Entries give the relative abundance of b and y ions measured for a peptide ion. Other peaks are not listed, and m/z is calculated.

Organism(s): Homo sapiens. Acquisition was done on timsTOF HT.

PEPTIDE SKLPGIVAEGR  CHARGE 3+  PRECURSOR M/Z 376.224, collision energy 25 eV
232.140 56 y2
329.218 44 b3
361.183 79 y3
432.220 70 y4
483.293 85 b5
531.289 100 y5
596.377 45 b6
701.394 44 y7

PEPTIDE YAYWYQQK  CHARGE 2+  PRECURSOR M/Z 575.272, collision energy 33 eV
235.108 20 b2
275.171 17 y2
398.171 38 b3
403.230 23 y3
566.293 100 y4
584.250 28 b4
747.314 12 b5
752.373 60 y5
875.372 9 b6
915.436 51 y6
986.473 30 y7

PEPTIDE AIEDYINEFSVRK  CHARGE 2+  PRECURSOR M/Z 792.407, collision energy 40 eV
303.214 9 y2
314.171 21 b3
402.282 10 y3
429.198 13 b4
489.314 24 y4
592.261 11 b5
636.383 31 y5
705.345 10 b6
765.425 34 y6
819.388 4 b7
879.468 100 y7
948.431 10 b8
992.552 71 y8
1095.499 6 b9
1155.616 18 y9
1182.531 7 b10
1270.643 23 y10
1281.600 10 b11
1399.685 14 y11

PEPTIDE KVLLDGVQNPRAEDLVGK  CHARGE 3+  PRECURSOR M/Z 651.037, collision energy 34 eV
303.203 26 y3
341.255 39 b3
416.287 51 y4
484.282 39 b9(2+)
569.366 29 b5
613.828 40 y11(2+)
691.873 100 y13(2+)
749.386 61 y14(2+)
768.412 59 b14(2+)
805.928 41 y15(2+)
824.954 49 b15(2+)
862.471 70 y16(2+)
874.489 39 b16(2+)
912.005 45 y17(2+)
984.547 38 y9
1382.739 28 y13

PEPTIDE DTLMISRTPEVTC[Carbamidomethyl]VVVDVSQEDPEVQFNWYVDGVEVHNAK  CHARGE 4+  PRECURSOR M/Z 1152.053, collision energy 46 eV
332.193 32 y3
409.215 66 b7(2+)
427.230 47 y8(2+)
469.252 34 y4
568.320 32 y5
615.809 27 y11(2+)
697.363 64 y6
708.849 49 y12(2+)
765.870 65 y13(2+)
839.405 32 y14(2+)
851.929 72 b15(2+)
853.453 58 y8
901.463 42 b16(2+)
958.976 100 b17(2+)
968.480 31 y9
1008.511 54 b18(2+)
1066.016 52 y18(2+)
1067.548 31 y10
1180.577 47 b21(2+)
1188.051 82 y20(2+)
1230.611 48 y11
1238.091 37 b22(2+)
1252.080 37 y21(2+)
1295.596 67 y22(2+)
1345.130 72 y23(2+)
1351.138 62 b24(2+)
1402.644 66 y24(2+)
1416.691 32 y12
1452.178 36 y25(2+)

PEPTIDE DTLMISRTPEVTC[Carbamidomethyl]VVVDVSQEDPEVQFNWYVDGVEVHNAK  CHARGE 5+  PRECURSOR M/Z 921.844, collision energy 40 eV
332.193 38 y3
469.252 46 y4
484.743 44 y9(2+)
534.278 54 y10(2+)
568.320 65 y5
615.809 36 y11(2+)
697.363 72 y6
796.431 61 y7
802.395 58 b14(2+)
839.405 36 y14(2+)
851.929 37 b15(2+)
853.453 46 y8
901.463 33 b16(2+)
903.434 31 y15(2+)
952.968 58 y16(2+)
958.976 79 b17(2+)
968.480 21 y9
1008.511 57 b18(2+)
1017.489 36 y17(2+)
1052.027 26 b19(2+)
1066.016 35 y18(2+)
1067.548 54 y10
1116.056 51 b20(2+)
1123.529 35 y19(2+)
1180.577 46 b21(2+)
1188.051 73 y20(2+)
1230.611 70 y11
1238.091 99 b22(2+)
1252.080 29 y21(2+)
1286.617 26 b23(2+)
1351.138 100 b24(2+)

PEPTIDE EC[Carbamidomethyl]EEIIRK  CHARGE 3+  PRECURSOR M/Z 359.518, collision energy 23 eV
265.195 92 y4(2+)
290.081 29 b2
303.214 74 y2
329.716 41 y5(2+)
394.237 86 y6(2+)
416.298 100 y3
419.123 58 b3
474.253 62 y7(2+)
529.382 92 y4
658.425 47 y5
787.467 43 y6

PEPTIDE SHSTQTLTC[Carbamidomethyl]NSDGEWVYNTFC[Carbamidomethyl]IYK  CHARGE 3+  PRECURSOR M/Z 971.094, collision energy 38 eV
554.760 71 y8(2+)
583.291 49 y4
666.778 83 b12(2+)
697.334 86 y10(2+)
755.368 42 b7
759.810 66 b14(2+)
852.850 74 b15(2+)
945.450 100 y7
1040.937 79 b18(2+)
1108.513 46 y8
1186.022 79 y19(2+)